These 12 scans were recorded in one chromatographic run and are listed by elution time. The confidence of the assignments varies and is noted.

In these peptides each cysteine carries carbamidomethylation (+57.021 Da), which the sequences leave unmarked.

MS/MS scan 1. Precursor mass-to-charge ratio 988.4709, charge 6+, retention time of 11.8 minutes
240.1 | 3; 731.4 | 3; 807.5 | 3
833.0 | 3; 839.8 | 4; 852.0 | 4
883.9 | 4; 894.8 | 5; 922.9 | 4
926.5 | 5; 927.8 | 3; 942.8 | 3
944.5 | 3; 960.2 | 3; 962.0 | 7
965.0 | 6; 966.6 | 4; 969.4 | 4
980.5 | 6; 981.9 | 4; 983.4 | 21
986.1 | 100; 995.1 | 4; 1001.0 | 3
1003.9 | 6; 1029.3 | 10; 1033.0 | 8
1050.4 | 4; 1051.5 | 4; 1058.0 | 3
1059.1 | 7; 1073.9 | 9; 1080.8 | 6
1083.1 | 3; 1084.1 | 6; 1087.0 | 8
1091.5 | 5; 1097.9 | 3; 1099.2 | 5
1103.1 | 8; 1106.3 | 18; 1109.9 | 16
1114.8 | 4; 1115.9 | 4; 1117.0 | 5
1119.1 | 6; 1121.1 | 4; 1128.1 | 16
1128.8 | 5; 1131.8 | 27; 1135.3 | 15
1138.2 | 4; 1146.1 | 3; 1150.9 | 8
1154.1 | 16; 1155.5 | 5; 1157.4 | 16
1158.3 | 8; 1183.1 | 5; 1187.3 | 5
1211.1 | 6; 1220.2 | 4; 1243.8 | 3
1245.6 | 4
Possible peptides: unknown
Measured neutral mass: 5924.782 Da

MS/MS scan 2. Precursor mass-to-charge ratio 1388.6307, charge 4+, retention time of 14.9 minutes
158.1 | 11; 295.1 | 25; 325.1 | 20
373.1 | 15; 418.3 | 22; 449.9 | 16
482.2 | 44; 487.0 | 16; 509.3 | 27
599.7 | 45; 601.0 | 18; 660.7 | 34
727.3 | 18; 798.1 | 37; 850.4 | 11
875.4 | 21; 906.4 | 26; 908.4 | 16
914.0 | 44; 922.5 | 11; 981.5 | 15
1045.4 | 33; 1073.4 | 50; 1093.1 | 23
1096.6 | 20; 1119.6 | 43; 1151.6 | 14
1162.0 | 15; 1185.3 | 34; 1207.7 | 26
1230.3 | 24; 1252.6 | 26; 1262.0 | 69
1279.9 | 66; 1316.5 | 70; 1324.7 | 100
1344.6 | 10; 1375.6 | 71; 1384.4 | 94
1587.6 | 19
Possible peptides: unassigned
Measured neutral mass: 5550.494 Da

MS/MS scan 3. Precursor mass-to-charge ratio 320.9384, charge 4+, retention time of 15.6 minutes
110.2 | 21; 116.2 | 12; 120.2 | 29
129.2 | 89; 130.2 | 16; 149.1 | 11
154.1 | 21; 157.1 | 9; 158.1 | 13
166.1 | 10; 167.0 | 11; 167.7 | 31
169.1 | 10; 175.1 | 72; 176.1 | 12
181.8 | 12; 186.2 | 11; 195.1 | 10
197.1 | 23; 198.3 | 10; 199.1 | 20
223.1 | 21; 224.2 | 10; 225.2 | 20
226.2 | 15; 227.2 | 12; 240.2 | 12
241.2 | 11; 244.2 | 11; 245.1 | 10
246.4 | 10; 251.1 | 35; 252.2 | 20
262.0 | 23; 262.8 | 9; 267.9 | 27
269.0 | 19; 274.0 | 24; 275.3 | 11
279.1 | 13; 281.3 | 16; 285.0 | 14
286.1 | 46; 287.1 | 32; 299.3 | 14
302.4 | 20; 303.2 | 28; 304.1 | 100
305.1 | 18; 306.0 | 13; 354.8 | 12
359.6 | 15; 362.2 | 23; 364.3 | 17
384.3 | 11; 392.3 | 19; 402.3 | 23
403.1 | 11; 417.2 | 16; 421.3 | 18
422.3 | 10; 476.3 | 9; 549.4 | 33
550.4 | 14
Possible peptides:
1. KLHLKDEIER, 0.85
PTMs: none | Formula: C56H97N17O17 | Precursor mass error: -0.3 ppm | Share of listed intensity explained: 16% | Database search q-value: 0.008 | Measured neutral mass: 1279.724 Da
Peak assignments: imm H (110.2), y1 (175.1), y2 (304.1), y3 (417.2)

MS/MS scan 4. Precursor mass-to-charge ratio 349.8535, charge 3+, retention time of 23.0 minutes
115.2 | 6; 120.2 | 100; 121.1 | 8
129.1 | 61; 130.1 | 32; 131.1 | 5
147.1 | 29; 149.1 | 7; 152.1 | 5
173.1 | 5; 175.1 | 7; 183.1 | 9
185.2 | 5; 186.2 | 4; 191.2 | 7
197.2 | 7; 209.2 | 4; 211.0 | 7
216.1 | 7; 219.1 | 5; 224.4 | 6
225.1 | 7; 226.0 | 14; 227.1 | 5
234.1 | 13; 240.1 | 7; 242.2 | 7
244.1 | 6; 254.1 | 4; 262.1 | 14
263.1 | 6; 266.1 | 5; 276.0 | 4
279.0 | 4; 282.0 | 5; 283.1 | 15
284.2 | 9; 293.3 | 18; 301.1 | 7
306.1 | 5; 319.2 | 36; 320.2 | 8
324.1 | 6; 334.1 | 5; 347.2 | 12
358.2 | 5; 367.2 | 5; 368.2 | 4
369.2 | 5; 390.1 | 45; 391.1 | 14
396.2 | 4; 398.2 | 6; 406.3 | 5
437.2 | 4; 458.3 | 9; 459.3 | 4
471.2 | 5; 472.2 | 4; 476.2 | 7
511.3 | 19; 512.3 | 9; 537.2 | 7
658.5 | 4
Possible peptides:
1. DGKPLFAGDK, 0.98
PTMs: none | Formula: C47H74N12O15 | Precursor mass error: -0.9 ppm | Share of listed intensity explained: 50% | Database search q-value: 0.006 | Organism: Methylorubrum extorquens | Measured neutral mass: 1046.539 Da
Peak assignments: imm F (120.2), y1-18 (129.1), y1 (147.1), b2 (173.1), y2-18 (244.1), y2 (262.1), b3-18 (283.1), y3 (319.2), y4 (390.1), y4 M+1 (391.1), b4 (398.2), b5 (511.3), y5 (537.2)

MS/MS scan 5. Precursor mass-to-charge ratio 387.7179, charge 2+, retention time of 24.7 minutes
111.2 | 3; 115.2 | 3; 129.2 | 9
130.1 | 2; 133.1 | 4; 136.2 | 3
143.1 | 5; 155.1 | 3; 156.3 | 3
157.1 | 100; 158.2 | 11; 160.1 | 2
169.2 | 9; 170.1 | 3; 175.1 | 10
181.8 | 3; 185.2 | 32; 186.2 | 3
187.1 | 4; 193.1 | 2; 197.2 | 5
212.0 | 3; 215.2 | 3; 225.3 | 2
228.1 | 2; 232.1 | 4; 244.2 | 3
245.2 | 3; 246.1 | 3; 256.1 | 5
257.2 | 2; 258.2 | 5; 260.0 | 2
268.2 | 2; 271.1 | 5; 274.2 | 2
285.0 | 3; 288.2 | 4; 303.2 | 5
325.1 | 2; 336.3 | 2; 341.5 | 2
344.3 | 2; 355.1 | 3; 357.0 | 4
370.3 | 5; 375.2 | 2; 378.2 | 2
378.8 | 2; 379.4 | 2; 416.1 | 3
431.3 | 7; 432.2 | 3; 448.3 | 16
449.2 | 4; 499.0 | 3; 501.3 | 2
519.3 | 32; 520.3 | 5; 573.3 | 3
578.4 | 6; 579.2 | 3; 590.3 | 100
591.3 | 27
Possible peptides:
1. ALAACIR, 0.85
PTMs: only the fixed ones | Formula: C32H59N11O9S | Precursor mass error: -0.7 ppm | Share of listed intensity explained: 65% | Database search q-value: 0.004 | Measured neutral mass: 773.421 Da
Peak assignments: a2 (157.1), y1 (175.1), b2 (185.2), y2 (288.2), y3-17 (431.3), y3 (448.3), y3 M+1 (449.2), y4 (519.3), y4 M+1 (520.3), y5-17 (573.3), y5 (590.3), y5 M+1 (591.3)

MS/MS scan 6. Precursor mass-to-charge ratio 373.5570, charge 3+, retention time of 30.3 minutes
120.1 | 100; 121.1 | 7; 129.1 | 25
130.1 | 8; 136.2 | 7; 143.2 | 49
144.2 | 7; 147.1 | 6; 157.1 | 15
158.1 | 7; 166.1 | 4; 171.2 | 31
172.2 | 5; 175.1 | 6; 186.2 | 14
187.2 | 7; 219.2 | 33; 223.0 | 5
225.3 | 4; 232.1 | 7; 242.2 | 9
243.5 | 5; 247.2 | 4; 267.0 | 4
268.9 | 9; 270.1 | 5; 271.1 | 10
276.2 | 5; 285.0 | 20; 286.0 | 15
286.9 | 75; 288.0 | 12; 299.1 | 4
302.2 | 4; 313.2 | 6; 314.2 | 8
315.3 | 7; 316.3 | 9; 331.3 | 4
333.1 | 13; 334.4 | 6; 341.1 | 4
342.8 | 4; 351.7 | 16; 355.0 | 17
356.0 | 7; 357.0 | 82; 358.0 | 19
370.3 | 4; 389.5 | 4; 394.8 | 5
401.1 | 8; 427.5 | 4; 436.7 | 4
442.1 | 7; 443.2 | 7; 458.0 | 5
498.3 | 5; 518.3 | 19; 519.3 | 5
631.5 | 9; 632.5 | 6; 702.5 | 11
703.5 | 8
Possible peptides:
1. FVAVALGKKEG, 0.85
PTMs: none | Formula: C52H87N13O14 | Precursor mass error: -0.3 ppm | Share of listed intensity explained: 26% | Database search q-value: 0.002 | Measured neutral mass: 1117.649 Da
Peak assignments: imm F (120.1), a2 (219.2), b2 (247.2), y6^2+ (316.3), y3 (333.1), y7^2+ (351.7), y5 (518.3), y5 M+1 (519.3), y6 (631.5), y7 (702.5)

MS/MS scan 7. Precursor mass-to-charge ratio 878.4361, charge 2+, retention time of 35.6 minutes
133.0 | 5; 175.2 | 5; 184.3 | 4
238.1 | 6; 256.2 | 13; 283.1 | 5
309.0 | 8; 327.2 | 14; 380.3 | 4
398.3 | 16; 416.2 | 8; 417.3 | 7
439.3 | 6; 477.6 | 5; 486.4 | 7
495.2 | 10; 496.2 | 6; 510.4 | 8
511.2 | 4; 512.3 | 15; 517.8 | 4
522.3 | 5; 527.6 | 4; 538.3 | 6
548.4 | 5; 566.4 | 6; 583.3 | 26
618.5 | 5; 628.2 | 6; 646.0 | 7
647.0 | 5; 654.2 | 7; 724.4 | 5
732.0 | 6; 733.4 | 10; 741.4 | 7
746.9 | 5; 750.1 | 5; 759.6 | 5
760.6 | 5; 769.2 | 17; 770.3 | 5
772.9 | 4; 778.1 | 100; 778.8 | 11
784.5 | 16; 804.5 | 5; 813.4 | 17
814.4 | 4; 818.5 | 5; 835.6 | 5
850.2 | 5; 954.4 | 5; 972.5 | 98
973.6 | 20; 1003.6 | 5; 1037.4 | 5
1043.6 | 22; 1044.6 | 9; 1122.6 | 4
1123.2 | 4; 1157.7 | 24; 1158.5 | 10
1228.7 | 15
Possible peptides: unknown
Measured neutral mass: 1754.858 Da

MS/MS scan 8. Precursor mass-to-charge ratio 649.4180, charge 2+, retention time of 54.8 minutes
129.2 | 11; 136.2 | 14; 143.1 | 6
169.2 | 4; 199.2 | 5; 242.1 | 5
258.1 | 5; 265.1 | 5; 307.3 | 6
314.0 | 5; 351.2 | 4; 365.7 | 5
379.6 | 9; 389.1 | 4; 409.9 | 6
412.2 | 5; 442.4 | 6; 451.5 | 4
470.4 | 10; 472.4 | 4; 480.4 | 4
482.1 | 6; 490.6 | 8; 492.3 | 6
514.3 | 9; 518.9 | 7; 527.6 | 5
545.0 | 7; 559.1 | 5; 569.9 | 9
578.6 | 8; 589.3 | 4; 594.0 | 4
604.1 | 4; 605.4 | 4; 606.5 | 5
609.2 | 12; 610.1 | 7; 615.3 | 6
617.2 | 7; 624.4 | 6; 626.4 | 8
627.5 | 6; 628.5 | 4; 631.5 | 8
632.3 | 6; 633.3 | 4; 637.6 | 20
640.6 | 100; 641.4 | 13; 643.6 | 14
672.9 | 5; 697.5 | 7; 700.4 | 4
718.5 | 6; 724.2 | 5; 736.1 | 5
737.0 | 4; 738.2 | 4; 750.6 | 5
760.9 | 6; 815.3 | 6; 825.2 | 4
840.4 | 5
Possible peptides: unidentified
Measured neutral mass: 1296.821 Da

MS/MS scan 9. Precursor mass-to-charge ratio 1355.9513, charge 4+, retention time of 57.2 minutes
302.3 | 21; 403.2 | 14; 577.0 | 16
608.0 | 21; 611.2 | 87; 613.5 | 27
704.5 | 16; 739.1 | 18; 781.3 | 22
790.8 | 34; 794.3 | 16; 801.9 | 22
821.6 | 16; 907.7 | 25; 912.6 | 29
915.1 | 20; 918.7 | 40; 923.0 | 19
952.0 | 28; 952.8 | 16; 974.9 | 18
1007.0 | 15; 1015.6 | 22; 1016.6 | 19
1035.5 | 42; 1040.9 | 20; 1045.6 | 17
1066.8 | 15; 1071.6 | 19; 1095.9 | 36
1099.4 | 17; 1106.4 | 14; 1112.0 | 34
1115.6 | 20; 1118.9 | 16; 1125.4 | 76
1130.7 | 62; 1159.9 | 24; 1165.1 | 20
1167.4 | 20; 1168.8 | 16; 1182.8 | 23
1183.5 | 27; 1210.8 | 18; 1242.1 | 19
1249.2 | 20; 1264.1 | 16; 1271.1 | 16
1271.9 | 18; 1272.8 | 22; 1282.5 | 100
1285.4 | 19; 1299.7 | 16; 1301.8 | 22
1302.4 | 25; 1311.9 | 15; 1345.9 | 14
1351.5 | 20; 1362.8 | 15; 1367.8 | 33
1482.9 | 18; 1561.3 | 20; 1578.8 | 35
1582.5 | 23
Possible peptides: unassigned
Measured neutral mass: 5419.776 Da

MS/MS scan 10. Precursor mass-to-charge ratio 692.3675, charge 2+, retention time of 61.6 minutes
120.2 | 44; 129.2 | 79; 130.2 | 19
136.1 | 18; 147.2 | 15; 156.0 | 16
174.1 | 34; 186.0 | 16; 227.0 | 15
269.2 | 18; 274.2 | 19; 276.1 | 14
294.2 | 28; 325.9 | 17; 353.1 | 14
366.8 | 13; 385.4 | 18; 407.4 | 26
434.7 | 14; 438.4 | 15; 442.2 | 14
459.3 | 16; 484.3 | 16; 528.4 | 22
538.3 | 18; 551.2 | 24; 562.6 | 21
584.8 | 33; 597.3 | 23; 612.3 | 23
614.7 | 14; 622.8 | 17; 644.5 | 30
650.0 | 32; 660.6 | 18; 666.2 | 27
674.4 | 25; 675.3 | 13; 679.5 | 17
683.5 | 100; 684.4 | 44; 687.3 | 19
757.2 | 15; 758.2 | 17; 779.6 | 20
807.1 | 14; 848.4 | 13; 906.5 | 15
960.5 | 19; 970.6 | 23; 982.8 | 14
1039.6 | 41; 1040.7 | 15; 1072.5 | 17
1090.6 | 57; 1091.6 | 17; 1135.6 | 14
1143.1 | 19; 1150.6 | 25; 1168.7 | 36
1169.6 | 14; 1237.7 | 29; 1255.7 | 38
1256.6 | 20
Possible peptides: unassigned
Measured neutral mass: 1382.720 Da

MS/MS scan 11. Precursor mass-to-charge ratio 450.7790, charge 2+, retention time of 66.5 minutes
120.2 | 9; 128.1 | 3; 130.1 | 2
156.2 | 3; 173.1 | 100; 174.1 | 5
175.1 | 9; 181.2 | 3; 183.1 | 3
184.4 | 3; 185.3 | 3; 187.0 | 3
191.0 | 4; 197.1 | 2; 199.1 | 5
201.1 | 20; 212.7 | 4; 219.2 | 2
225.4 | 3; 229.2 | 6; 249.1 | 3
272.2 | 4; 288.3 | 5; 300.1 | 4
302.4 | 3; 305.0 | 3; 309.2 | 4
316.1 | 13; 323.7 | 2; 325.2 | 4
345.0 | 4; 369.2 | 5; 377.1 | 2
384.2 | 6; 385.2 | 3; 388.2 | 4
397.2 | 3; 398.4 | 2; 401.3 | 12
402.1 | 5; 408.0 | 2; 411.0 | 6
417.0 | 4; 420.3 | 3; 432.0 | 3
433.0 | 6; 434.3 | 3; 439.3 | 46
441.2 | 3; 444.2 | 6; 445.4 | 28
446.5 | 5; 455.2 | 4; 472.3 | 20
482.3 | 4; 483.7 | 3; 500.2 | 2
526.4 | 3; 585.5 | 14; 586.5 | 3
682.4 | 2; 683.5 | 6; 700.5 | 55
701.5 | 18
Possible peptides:
1. SIDLALLR, 0.95
PTMs: none | Formula: C40H73N11O12 | Precursor mass error: -0.6 ppm | Share of listed intensity explained: 53% | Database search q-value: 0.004 | Measured neutral mass: 899.543 Da
Peak assignments: a2 (173.1), y1 (175.1), b2-18 (183.1), b2 (201.1), b3 (316.1), y3 (401.3), y3 M+1 (402.1), y4 (472.3), b5-18 (482.3), b5 (500.2), y5 (585.5), y5 M+1 (586.5), y6-18 (682.4), y6 (700.5), y6 M+1 (701.5)

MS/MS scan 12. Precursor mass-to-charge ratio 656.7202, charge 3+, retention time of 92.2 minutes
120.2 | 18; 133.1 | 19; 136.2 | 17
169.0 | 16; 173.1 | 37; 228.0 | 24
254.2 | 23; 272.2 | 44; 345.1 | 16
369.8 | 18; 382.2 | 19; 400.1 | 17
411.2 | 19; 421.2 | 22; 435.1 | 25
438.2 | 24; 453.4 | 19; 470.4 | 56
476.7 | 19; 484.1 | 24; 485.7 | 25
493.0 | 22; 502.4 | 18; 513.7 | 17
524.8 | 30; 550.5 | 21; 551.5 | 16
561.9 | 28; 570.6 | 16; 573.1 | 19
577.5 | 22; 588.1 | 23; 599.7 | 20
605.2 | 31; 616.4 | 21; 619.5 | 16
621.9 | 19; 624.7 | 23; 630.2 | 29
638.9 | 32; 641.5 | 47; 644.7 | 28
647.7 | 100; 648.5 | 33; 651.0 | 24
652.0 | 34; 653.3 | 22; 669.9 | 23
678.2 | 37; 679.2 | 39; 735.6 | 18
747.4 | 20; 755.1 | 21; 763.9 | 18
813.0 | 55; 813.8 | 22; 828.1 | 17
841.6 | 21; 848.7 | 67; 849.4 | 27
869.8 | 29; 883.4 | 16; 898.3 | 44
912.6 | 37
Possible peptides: no confident match
Measured neutral mass: 1967.139 Da

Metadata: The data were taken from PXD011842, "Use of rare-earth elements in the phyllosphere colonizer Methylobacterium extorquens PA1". Origin (species): Methylorubrum extorquens PA1. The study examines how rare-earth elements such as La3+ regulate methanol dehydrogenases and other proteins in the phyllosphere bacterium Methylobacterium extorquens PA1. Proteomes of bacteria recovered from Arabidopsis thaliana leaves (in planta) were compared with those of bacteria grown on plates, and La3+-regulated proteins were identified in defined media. Experimental condition: strain: PA1; material: bacterial cells; setting: in planta (Arabidopsis thaliana phyllosphere). Enzymatic digestion was performed using trypsin. The mass spectrometer used was Orbitrap Fusion, with HCD as the fragmentation method. Fragment masses are of low resolution, good to about 0.5 m/z.